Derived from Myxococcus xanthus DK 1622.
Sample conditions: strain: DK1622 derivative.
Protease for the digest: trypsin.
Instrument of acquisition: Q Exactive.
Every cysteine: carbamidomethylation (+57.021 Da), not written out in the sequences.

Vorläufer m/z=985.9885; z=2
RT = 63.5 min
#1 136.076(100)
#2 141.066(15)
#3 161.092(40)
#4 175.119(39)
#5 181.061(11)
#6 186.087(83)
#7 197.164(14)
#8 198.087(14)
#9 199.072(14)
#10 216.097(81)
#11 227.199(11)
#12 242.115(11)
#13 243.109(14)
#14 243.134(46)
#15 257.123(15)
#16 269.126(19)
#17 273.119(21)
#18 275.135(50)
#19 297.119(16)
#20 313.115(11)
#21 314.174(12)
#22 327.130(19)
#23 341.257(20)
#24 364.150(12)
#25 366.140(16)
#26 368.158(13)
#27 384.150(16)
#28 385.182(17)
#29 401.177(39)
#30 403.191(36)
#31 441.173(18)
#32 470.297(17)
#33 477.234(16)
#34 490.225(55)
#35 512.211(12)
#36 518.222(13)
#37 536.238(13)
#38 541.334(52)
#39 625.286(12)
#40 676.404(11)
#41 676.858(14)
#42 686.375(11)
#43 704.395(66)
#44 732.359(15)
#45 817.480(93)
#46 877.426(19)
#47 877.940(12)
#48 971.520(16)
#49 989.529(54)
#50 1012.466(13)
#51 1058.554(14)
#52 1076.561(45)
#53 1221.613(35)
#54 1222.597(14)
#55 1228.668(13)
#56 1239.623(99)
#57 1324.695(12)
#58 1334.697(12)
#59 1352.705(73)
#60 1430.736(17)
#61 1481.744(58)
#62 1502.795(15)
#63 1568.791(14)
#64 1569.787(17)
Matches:
- KVIEAYLGDSYLESQGGAA, confident, 99%
Calculated mass: 1969.9633 Da | Mass error: -0.4 ppm | Matched intensity: 75% | Backbone bonds with an ion: 14 of 18 | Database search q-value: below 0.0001 | Taxon: Myxococcus xanthus
Assignments:
m/z 161.092: y2
m/z 275.135: y4
m/z 403.191: y5
m/z 490.225: y6
m/z 732.359: y8
m/z 341.257: b3
m/z 470.297: b4
m/z 541.334: b5
m/z 704.395: b6
m/z 817.480: b7
m/z 989.529: b9
m/z 1076.561: b10
m/z 1239.623: b11
m/z 1352.705: b12
m/z 676.858: b12 2+
m/z 1481.744: b13
m/z 1568.791: b14
m/z 877.426: b16 2+
m/z 257.123: y4-H2O
m/z 971.520: b9-H2O
m/z 1058.554: b10-H2O
m/z 1221.613: b11-H2O
m/z 1222.597: b11-NH3
m/z 1334.697: b12-H2O
m/z 676.404: a6
m/z 186.087: internal QG
m/z 198.087: internal SQ-H2O
m/z 216.097: internal SQ
m/z 243.109: internal QGG
m/z 243.134: internal IE
m/z 273.119: internal SQG
m/z 364.150: internal EAY
m/z 477.234: internal IEAY
m/z 136.076: Imm-Y
m/z 1569.787: b14 iso1